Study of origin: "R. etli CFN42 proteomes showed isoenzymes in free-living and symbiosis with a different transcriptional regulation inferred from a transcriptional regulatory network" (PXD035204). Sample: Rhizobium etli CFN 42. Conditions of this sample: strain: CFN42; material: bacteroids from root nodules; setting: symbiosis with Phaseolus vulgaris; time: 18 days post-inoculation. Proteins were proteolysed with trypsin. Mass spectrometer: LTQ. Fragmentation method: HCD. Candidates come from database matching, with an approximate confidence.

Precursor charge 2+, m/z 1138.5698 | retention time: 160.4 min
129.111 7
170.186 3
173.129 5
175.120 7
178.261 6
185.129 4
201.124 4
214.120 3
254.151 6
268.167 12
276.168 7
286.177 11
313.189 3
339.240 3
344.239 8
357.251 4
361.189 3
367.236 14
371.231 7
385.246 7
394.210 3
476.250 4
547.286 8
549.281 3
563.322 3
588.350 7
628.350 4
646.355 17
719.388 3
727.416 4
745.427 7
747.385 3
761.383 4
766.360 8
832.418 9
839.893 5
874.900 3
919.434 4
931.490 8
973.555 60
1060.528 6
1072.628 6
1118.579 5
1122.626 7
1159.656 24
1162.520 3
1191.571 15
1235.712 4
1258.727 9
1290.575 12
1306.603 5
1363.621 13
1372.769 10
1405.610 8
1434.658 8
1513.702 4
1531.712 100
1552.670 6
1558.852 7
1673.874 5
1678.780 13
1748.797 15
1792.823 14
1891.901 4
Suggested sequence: IATVVNFPAGDMEVADVAAETR
Est. probability: 99%
Mods: none; Chemical formula: C98H158N26O34S; Calculated mass: 2275.1154 Da; Bond coverage: 19 of 21; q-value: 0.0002; Measured neutral mass: 2275.125 Da
Peak annotations: y15 (1531.712) | y6 (646.355) | y11 (1191.571) | b4-H2O (367.236) | y17 (1792.823) | y16 (1678.780) | y13 (1363.621) | b3-H2O (268.167) | b3 (286.177) | y8 (832.418) | y5 (547.286) | y14 (1434.658) | y15++ (766.360) | y9 (931.490) | y1 (175.120) | b4 (385.246) | int. ATVV (371.231) | y2 (276.168) | b7 (745.427) | y10 (1060.528) | y12 (1306.603) | y16++ (839.893) | int. TV-CO (173.129) | b2 (185.129) | b7-H2O (727.416) | y4 (476.250) | y7 (761.383) | y18 (1891.901) | a4 (357.251) | y15-H2O (1513.702) | y6-H2O (628.350) | int. TV (201.124) | int. VN (214.120) | int. VNF (361.189) | int. VVN (313.189)